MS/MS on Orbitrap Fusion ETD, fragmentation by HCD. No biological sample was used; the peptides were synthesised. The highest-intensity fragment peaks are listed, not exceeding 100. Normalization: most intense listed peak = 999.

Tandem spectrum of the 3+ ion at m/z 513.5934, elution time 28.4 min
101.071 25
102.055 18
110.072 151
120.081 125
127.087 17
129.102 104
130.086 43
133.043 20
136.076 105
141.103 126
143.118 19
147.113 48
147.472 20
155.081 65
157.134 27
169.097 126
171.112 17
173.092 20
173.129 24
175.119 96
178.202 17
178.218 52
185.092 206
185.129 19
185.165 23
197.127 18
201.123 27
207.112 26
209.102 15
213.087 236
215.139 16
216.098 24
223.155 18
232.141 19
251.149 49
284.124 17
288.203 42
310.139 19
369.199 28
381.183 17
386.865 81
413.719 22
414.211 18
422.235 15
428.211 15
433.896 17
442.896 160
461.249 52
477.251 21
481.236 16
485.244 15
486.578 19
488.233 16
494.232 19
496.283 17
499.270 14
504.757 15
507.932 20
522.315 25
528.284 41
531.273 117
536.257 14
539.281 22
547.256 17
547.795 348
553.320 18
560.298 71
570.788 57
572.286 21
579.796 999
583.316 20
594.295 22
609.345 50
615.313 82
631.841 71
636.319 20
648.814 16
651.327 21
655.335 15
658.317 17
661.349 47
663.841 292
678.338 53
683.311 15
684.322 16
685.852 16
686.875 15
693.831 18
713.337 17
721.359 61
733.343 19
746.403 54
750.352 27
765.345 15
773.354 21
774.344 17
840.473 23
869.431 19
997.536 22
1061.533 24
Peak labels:
175.12,y(1)
522.32,y(4)
609.35,y(5)
746.40,y(6)
1061.53,y(9)
531.27,y(9)++
579.80,y(10)++
615.31,y(11)++
663.84,y(12)++
442.90,y(12)+++
721.36,y(13)++
481.24,y(13)+++
213.09,b(2)
310.14,b(3)
381.18,b(4)
997.54,y(9)-CH4SO
499.27,y(9)-CH4SO++
547.80,y(10)-CH4SO++
570.79,y(10)-H2O++
583.32,y(11)-CH4SO++
631.84,y(12)-CH4SO++
655.34,y(12)-NH3++
658.32,b(7)-CH4SO
185.09,a(2)
141.10,internal-PA-CO
169.10,internal-PA
209.10,internal-AH
223.16,internal-LH-CO
251.15,internal-LH
284.12,internal-DPA
110.07,imm. H
Assignment: PDPAPPM(+15.99)AHSPLHR (prob. 90%)
PTMs: oxidation on M7
Chemical formula: C67H103N21O19S
Calculated mass: 1537.7460 Da
Mass error: +8.0 ppm
Intensity explained: 64%
Specificity: one end was not made by the enzyme
Order not fixed by the main ion series: P6-A8, P11-H13